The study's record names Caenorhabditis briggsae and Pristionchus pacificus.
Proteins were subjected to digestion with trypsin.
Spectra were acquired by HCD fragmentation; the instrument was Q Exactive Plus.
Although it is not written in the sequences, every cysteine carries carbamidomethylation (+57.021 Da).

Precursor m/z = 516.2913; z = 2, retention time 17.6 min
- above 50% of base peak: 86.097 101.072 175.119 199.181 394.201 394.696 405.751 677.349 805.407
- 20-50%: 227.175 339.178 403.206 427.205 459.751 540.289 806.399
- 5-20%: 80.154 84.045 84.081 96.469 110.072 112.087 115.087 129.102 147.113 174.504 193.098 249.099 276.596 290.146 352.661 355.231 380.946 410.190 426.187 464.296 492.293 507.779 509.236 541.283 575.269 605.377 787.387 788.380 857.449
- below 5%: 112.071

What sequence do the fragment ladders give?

At charge 2+, a precursor m/z of 516.2913 gives a neutral mass of 1030.568 Da.

y series | from C-terminus | start H2O + H+ (19.018):
y1 175.119: +156.101 = R
y2 290.146: +115.027 = D
y3 427.205: +137.059 = H
y4 540.289: +113.084 = L/I
y5 677.349: +137.060 = H
y6 805.407: +128.058 = Q
End of the y ladder to MH+: 226.17 = maybe L/I + L/I

The b ions, taken from the N-terminus, build up from a proton (1.007):
b2 227.175: +226.168 = maybe L/I + L/I
b3 355.231: +128.056 = Q
b4 492.293: +137.062 = H
b5 605.377: +113.084 = L/I
Difference between MH+ less water and the last b ion: 408.19 = residues left unassigned

Putting the steps together: {226.168}QHLHDR. This is not a full sequence. L = Leu or Ile.

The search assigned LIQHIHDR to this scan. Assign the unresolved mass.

226.168: LI, 226.168 by calculation
The whole peptide comes to 1030.567 Da, against 1030.568 measured.

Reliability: high, 99%
Interpreted peaks: 84.045 -> Q-NH3 immonium | 86.097 -> L/I immonium | 101.072 -> Q immonium | 110.072 -> H immonium | 112.087 -> R-NH3 immonium | 175.119 -> y1 | 199.181 -> a2 | 227.175 -> b2 | 290.146 -> y2 | 339.178 -> y5++ | 355.231 -> b3 | 394.201 -> y6-H2O++ | 394.696 -> y6-NH3++ | 403.206 -> y6++ | 427.205 -> y3 | 459.751 -> y7++ | 464.296 -> a4 | 492.293 -> b4 | 507.779 -> prec-NH3++ | 540.289 -> y4 | 605.377 -> b5 | 677.349 -> y5 | 788.380 -> y6-NH3 | 805.407 -> y6